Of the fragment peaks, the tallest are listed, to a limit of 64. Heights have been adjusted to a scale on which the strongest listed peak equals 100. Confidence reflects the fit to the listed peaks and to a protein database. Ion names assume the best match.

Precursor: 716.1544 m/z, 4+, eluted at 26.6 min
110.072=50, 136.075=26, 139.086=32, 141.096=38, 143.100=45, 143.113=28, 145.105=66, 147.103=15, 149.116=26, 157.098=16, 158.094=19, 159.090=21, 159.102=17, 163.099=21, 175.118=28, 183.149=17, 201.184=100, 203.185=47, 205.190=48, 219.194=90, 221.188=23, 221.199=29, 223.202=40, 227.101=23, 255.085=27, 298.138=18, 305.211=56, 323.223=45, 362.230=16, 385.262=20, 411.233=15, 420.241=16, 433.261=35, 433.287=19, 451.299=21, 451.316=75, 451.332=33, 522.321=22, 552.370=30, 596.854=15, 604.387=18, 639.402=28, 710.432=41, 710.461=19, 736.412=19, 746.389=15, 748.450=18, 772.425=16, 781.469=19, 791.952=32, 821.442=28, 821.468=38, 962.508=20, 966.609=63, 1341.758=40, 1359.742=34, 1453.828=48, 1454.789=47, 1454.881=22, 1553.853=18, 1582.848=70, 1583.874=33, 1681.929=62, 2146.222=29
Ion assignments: 451.316 is y1 +K(itraq8), 552.370 is y2 +T, 639.402 is y3 +S, 710.432 is y4 +A, 781.469 is y5 +A, 966.609 is b3 +(itraq8)-QTK(itraq8), 596.854 is b5(2+) +PE, 1454.789 is b7 +FD, 1582.848 is b8 +Q, 791.952 is b8(2+), 1681.929 is b9 +V, 305.211 is cleaved tag
Sequence: (itraq8)-QTK(itraq8)PEFDQVLQGTAASTK(itraq8)
Assignment confidence: 0.99
Other candidates: -
Modified residues: an iTRAQ 8-plex tag on the N-terminus, an iTRAQ 8-plex tag on K3 and an iTRAQ 8-plex tag on K18
Formula: C105[13C]21H209N32[15N]3O39
Intensity explained: 26%
Bond coverage: 10 of 17
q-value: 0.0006
Protein's organism: Felis catus
Residues whose order the peaks leave open: Q1-K3, P4-E5, F6-D7, L10-T13

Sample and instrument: The sample was taken from Felis catus. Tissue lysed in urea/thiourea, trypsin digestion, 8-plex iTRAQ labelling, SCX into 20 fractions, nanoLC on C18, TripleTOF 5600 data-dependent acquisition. The sample: time: 7 days post-infection. Protease used: trypsin. MS/MS acquired on TripleTOF 5600.